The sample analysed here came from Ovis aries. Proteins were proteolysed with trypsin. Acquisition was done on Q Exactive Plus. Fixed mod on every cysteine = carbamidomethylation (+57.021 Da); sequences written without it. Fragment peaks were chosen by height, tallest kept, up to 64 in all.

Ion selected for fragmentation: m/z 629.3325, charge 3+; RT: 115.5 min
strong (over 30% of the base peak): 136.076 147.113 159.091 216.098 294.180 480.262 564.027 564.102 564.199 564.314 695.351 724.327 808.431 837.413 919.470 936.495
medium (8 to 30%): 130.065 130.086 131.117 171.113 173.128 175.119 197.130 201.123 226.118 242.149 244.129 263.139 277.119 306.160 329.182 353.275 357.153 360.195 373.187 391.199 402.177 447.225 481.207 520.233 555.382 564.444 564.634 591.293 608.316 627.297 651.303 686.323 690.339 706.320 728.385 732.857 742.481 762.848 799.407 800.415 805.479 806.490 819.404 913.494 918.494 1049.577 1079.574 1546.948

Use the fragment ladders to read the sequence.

In neutral form, the 3+ precursor at m/z 629.3325 has a mass of 1884.976 Da.

For the y series, read from the C-terminus and start from water plus a proton (19.018):
y1 147.113: +128.095 = K
y2 294.180: +147.067 = F
y3 480.262: +186.082 = W
y4 608.316: +128.054 = Q
y5 695.351: +87.035 = S
y6 808.431: +113.080 = L/I
y7 936.495: +128.064 = Q
y8 1049.577: +113.082 = L/I
Remainder from the last y ion to MH+: 836.41 = a stretch that the mass alone does not identify

b-ion series, N-terminus onward, starting at 1.007 (a proton):
b2 244.129: +243.122 = maybe D + K, or R + S; order not shown
b3 391.199: +147.070 = F
b4 520.233: +129.034 = E
b6 724.327: +204.094 = maybe F + G; order not shown
b7 837.413: +113.086 = L/I

That gives [243.122]FE[204.094]LLQLSQWFK; these steps do not settle the rest. I and L are not distinguished.

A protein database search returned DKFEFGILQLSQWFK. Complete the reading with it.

243.122 Da is DK, whose residues add up to 243.122.
204.094 Da is FG, whose residues add up to 204.090.
Calculated mass 1884.977 Da; observed 1884.976 Da.

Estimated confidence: firm
Peak labels: [(808.431, "y(6)+"), (695.351, "y(5)+"), (837.413, "b(7)+"), (919.470, "y(7)-NH3+"), (480.262, "y(3)+"), (147.113, "y(1)+"), (159.091, "immonium W"), (724.327, "b(6)+"), (216.098, "int(SQ)"), (936.495, "y(7)+"), (294.180, "y(2)+"), (242.149, "int(LQ)"), (402.177, "int(SQW)"), (591.293, "y(4)-NH3+"), (1049.577, "y(8)+"), (130.086, "y(1)-NH3+"), (706.320, "b(6)-H2O+"), (819.404, "b(7)-H2O+"), (608.316, "y(4)+"), (173.128, "int(LS-CO)"), (520.233, "b(4)+"), (244.129, "b(2)+"), (447.225, "int(EFGI)"), (201.123, "int(LS)"), (481.207, "int(FEFG)"), (226.118, "b(2)-H2O+"), (329.182, "int(QLS)"), (171.113, "int(GI)"), (391.199, "b(3)+"), (373.187, "b(3)-H2O+"), (918.494, "y(7)-H2O+"), (277.119, "int(FE)")]